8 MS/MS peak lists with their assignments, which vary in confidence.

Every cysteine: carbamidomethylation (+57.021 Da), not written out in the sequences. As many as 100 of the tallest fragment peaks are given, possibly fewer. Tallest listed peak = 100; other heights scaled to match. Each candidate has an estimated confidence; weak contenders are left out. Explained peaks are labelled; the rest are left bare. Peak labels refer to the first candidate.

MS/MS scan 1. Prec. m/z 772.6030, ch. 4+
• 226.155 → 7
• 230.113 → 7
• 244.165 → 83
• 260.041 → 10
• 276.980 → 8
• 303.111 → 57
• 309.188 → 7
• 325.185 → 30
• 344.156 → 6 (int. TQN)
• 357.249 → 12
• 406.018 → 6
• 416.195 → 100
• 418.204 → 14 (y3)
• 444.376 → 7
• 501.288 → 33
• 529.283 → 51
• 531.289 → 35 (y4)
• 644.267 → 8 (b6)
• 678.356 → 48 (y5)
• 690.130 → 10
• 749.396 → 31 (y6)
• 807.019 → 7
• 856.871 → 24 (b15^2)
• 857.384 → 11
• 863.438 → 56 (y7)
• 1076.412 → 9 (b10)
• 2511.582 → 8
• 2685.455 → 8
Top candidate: GERGEDSSEEKHLEEPGETQNAFLNER, good, 90%
Monoisotopic mass: 3086.3813 Da
Precursor error: +0.5 ppm
Source protein: Secretogranin-1 (CHGB, P05060)
Location: 176-202
Organism: Homo sapiens

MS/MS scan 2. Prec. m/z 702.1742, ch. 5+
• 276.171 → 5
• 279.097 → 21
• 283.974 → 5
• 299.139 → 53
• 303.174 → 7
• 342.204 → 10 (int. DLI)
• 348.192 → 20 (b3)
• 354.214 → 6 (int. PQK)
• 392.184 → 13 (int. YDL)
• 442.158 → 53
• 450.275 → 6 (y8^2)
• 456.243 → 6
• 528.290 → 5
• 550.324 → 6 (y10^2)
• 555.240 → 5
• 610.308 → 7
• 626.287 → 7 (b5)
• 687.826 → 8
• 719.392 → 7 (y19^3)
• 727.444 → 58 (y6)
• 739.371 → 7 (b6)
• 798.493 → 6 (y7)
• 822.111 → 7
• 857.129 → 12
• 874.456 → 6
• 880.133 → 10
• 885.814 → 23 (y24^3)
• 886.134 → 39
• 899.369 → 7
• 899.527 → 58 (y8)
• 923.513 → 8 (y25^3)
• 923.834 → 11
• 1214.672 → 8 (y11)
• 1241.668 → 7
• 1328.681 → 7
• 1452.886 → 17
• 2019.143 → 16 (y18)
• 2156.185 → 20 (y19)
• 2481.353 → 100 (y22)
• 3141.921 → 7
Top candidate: ALYYDLISSPDIHGTYKELLDTVTAPQKNLK, good, 90%
Monoisotopic mass: 3505.8345 Da
Precursor error: +0.0 ppm
Source protein: Pigment epithelium-derived factor (SERPINF1, P36955)
Location: 107-137
Organism: Homo sapiens

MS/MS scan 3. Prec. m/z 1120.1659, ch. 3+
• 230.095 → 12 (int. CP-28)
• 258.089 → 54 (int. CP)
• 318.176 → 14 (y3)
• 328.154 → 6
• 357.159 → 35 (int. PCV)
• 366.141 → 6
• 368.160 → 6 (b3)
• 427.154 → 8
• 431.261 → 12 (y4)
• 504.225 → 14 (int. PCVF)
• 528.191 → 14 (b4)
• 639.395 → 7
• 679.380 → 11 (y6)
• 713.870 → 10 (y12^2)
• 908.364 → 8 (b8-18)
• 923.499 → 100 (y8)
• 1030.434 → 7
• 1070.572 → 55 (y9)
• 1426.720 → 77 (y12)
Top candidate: YGFCPETAM(+15.99)STVGGNSEGAPCVFPFTFLGNK, good, 90%
Monoisotopic mass: 3357.4781 Da
Precursor error: -0.7 ppm
Source protein: 72 kDa type IV collagenase (MMP2, P08253)
Location: 329-359
Organism: Homo sapiens

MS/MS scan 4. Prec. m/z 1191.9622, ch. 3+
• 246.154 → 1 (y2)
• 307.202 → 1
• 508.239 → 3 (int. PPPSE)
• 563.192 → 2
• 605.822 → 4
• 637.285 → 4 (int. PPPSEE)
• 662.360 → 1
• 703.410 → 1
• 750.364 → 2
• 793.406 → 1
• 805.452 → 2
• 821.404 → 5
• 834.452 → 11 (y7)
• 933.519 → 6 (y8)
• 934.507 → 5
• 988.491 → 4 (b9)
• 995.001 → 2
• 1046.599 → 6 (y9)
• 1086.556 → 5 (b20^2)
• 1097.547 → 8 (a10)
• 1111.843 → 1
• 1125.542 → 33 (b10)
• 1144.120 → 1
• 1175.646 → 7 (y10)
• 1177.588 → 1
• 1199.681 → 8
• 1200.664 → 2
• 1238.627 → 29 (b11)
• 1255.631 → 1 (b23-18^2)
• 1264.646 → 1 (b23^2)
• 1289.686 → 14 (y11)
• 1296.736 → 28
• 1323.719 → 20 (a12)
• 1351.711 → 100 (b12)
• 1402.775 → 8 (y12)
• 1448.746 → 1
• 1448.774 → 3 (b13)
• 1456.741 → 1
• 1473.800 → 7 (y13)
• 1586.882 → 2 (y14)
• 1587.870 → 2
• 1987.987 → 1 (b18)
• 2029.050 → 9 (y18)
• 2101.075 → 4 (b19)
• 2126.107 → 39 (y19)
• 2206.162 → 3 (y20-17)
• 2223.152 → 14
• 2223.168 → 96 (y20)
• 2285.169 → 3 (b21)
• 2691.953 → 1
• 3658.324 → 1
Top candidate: SGNTFRPEVHLLPPPSEELALNELVTLTCLAR, good, 90%
Monoisotopic mass: 3572.8661 Da
Precursor error: -0.4 ppm

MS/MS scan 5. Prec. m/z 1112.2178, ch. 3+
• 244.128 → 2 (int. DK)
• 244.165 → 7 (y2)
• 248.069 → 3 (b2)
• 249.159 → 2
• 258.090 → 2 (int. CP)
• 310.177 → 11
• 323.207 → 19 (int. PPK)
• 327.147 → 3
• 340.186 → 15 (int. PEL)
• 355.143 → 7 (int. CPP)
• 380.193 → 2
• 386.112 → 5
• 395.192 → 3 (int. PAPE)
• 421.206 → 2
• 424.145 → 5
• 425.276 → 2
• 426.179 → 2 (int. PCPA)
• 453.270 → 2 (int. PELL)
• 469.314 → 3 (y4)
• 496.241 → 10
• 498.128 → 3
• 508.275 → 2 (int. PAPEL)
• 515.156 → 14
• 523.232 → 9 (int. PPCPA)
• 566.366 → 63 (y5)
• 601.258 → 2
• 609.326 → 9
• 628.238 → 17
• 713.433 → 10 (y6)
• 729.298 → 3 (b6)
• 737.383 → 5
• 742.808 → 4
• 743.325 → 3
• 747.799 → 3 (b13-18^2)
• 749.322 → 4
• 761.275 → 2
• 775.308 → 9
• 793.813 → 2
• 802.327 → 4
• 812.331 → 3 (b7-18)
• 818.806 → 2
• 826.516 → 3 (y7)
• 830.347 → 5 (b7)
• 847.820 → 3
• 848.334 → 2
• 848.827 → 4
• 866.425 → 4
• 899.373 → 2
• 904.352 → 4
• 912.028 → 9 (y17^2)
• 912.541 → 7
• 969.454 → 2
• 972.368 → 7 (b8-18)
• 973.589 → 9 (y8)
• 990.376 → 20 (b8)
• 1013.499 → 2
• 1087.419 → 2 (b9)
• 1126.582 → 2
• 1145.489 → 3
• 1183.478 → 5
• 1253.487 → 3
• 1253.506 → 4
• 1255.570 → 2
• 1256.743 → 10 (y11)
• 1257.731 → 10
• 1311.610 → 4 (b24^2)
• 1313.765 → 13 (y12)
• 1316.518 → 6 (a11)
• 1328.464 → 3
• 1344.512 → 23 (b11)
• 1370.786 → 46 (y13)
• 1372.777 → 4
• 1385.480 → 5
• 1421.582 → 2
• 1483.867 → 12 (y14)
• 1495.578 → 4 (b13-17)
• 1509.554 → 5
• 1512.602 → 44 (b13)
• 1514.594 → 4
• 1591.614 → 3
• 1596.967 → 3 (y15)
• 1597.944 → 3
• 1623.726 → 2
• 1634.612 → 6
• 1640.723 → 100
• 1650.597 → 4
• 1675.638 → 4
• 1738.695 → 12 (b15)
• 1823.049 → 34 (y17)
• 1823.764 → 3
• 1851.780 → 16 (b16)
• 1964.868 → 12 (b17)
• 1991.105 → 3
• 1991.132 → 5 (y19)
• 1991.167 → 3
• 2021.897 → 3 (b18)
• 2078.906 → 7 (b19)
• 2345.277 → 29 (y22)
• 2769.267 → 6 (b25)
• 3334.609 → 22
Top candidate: SCDKTHTCPPCPAPELLGGPSVFLFPPKPK, firm, 99%
Monoisotopic mass: 3333.6348 Da
Precursor error: -1.0 ppm

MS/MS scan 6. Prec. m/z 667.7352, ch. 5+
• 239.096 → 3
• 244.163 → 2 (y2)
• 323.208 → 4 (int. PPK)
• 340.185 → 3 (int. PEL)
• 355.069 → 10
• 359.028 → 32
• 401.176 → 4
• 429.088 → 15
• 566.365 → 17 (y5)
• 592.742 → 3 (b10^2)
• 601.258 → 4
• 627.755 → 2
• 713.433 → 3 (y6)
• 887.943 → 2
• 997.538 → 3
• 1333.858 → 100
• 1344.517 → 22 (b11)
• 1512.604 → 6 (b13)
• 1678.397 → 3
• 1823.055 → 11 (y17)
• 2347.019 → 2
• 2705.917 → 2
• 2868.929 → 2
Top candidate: SCDKTHTCPPCPAPELLGGPSVFLFPPKPK, tentative, 60%; alternatively another sequence or form, tentative, 40%

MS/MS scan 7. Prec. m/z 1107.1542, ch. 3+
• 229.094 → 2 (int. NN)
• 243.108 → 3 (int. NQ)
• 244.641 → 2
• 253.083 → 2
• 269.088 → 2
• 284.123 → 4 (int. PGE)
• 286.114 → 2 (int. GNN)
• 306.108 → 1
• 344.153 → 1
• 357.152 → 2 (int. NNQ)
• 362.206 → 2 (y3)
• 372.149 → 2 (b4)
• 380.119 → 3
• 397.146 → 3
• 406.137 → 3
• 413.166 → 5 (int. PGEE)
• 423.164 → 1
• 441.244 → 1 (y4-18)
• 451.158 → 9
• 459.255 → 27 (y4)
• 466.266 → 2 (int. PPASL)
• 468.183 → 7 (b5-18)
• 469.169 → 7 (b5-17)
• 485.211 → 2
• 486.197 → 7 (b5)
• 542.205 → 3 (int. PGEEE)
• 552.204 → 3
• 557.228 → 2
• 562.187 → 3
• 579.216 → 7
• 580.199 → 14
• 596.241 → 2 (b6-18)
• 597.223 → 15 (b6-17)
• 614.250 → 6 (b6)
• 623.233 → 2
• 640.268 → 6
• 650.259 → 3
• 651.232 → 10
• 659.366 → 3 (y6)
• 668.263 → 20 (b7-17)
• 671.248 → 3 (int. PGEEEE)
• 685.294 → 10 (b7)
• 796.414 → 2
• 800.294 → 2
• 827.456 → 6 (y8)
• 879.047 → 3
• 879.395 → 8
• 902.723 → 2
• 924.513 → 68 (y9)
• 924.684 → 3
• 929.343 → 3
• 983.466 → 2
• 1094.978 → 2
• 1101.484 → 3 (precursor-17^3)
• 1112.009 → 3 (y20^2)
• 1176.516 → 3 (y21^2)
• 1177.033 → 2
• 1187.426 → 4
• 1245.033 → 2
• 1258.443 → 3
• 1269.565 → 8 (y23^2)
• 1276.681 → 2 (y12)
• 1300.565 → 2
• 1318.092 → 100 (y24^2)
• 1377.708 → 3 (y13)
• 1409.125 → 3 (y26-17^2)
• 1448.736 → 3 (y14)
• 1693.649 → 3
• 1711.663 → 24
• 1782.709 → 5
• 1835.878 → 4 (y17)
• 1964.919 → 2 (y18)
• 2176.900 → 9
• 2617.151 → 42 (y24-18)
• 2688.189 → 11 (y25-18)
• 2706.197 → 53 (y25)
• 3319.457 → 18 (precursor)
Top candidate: AEGNNQAPGEEEEEEEEATNTHPPASLPSQK, firm, 99%
Monoisotopic mass: 3318.4396 Da
Precursor error: +0.3 ppm
Source protein: Chromogranin-A (CHGA, P10645)
Location: 163-193
Organism: Homo sapiens

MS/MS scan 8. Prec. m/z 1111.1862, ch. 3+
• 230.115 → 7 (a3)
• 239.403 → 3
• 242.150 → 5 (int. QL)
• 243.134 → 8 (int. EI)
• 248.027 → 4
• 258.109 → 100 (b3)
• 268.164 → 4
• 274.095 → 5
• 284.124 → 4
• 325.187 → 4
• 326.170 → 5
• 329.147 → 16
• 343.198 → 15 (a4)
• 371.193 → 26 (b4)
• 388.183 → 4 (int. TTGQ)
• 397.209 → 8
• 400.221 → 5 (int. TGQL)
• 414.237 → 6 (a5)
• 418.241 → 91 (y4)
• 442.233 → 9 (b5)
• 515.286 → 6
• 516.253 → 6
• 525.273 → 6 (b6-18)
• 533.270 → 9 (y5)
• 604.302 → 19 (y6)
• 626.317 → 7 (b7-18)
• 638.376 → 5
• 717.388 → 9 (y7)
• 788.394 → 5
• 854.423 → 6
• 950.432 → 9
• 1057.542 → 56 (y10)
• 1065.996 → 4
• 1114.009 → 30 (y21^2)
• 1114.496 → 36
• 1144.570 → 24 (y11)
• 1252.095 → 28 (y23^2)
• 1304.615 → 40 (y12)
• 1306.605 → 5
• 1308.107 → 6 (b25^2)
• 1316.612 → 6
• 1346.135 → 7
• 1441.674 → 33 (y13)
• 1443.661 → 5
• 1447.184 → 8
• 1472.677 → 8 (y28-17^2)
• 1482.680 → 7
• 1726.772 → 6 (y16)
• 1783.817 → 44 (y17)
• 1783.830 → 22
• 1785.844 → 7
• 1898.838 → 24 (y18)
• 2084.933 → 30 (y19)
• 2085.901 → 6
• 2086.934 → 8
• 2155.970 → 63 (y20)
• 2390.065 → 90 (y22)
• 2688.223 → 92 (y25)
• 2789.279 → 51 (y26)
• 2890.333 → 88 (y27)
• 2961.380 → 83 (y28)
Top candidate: GAEIATTGQLYAAWDGGLDHCSPGWLADGSVR, firm, 99%
Monoisotopic mass: 3330.5364 Da
Precursor error: +0.1 ppm
Source protein: Brevican core protein (BCAN, Q96GW7)
Location: 281-312
Organism: Homo sapiens

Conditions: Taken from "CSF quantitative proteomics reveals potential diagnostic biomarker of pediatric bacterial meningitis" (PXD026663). Sample origin: Homo sapiens. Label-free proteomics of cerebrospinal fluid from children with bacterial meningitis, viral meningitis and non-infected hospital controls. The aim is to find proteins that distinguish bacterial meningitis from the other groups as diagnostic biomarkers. The protein sample was treated with trypsin for digestion. Instrument: Q Exactive. Peaks come from MaxQuant's processed lists, in which most multiply charged fragments are given as 1+.